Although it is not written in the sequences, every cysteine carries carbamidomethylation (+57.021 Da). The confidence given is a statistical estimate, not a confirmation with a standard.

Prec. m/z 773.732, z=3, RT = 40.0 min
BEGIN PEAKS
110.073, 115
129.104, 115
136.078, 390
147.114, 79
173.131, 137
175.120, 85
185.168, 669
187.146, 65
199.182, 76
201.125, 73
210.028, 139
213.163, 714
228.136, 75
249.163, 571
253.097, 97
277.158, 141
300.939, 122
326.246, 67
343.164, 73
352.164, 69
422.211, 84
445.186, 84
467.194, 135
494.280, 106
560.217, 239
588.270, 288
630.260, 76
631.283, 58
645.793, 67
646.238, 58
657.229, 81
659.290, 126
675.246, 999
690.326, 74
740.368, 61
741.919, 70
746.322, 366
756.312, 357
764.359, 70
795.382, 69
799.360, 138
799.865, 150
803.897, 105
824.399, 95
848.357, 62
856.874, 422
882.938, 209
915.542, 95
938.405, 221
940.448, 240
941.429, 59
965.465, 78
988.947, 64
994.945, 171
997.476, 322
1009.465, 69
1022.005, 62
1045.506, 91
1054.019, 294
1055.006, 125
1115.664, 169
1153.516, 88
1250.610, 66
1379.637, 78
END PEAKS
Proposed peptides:
- VLLNDGTQVELQNTKEDM(+15.99)QK (secure)
Mods: oxidation on M18
Molecular formula: C96H163N27O37S
Calculated mass: 2318.1424 Da
Matched intensity: 34%
Backbone bonds with an ion: 10 of 19
Protein match: ABC transporter ATP-binding protein (BTBSAS_90116, A0A1D2LPR8)
Protein positions: 232-251
Taxon: Brochothrix thermosphacta
Interpreted peaks: 147.114 [y1]; 422.211 [y3]; 1009.465 [y8]; 1250.610 [y10]; 1379.637 [y11]; 690.326 [y11 2+]; 803.897 [y13 2+]; 882.938 [y15 2+]; 940.448 [y16 2+]; 997.476 [y17 2+]; 1054.019 [y18 2+]; 213.163 [b2]; 326.246 [b3]; 129.104 [y1-H2O]; 795.382 [y13-NH3 2+]; 965.465 [y17-CH4SO 2+]; 988.947 [y17-NH3 2+]; 1045.506 [y18-NH3 2+]; 824.399 [b8-NH3]; 185.168 [a2]; 343.164 [LND internal]

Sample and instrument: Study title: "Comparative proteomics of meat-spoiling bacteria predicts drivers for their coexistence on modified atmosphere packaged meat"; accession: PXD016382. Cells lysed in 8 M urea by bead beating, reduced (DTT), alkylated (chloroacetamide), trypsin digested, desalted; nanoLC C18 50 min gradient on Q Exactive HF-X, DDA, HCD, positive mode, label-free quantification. Sample details: material: bacterial cells; medium: meat simulation medium; time: exponential growth phase. Protein cleavage by trypsin. MS instrument: Q Exactive HF-X | fragmentation: HCD.